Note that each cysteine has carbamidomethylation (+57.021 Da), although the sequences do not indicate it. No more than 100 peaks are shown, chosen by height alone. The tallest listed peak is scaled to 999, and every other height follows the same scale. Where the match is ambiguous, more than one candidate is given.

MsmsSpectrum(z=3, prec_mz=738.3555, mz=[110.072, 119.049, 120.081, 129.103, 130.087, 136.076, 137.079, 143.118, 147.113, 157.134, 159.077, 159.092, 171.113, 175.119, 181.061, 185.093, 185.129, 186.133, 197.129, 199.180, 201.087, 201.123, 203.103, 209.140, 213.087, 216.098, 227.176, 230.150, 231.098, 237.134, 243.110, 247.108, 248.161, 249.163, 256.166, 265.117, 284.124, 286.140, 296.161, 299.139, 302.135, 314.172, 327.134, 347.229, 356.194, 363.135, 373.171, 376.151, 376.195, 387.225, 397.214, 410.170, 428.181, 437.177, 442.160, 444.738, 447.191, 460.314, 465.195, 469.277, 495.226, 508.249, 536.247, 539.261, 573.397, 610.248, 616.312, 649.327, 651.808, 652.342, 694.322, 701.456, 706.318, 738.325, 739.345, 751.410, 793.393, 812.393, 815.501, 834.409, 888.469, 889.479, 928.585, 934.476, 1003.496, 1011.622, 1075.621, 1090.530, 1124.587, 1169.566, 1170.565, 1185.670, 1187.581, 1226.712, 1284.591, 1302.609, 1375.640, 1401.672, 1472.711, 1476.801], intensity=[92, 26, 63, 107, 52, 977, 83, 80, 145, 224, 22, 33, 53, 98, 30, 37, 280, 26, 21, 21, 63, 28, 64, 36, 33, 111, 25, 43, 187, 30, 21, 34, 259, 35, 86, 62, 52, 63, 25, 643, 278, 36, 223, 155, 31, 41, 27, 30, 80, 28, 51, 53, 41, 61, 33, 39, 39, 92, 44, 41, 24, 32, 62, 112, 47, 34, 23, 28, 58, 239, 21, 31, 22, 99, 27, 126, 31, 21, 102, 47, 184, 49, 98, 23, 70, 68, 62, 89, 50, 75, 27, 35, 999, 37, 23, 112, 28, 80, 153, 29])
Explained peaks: y1 +R (175.119), y3 +SN (376.195), y4 +Y (539.261), y5 +L (652.342), y6 +V (751.410), y7 +H (888.469), y7^2+ (444.738), y8 +N(deam) (1003.496), y9 +S (1090.530), y10 +P (1187.581), y11 +D (1302.609), y11^2+ (651.808), y12 +V (1401.672), y13 +A (1472.711), b2 +YY (327.134), b3 +T (428.181), y10-H2O (1169.566), y11-H2O (1284.591), b3-H2O (410.170), b5-H2O (610.248), a2 (299.139), AV-CO internal (143.118), AI-CO internal (157.134), AV internal (171.113), PS internal (185.093), AI internal (185.129), EA internal (201.087), TE-CO internal (203.103), HV-CO internal (209.140), DP internal (213.087), TE internal (231.098), HV internal (237.134), YT-H2O internal (247.108), AIA internal (256.166), YT internal (265.117), TEA-H2O internal (284.124), AVD internal (286.140), EAI-H2O internal (296.161), TEA internal (302.135), EAI internal (314.172), PSN(deam)H internal (437.177), YTEA internal (465.195), PSN(deam)HV internal (536.247), PSN(deam)HVL internal (649.327), immonium H (110.072), immonium Y (136.076), immonium Y iso1 (137.079), AI internal iso1 (186.133), y7 iso1 (889.479), y10-H2O iso1 (1170.565)
Rank 1: YYTEAIAVDPSN(deam)HVLYSNR
Probability: 99%
Theoretical neutral mass: 2212.0437 Da
Explained intensity: 72%
Bonds covered: 14 of 18
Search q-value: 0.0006
Residues whose order the peaks leave open: E4-I6, S17-N18

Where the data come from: Species in the dataset: Spodoptera frugiperda and Trichoplusia ni. Protease: trypsin. Multiply charged fragments may be listed at their singly charged m/z, since the data were charge-deconvoluted.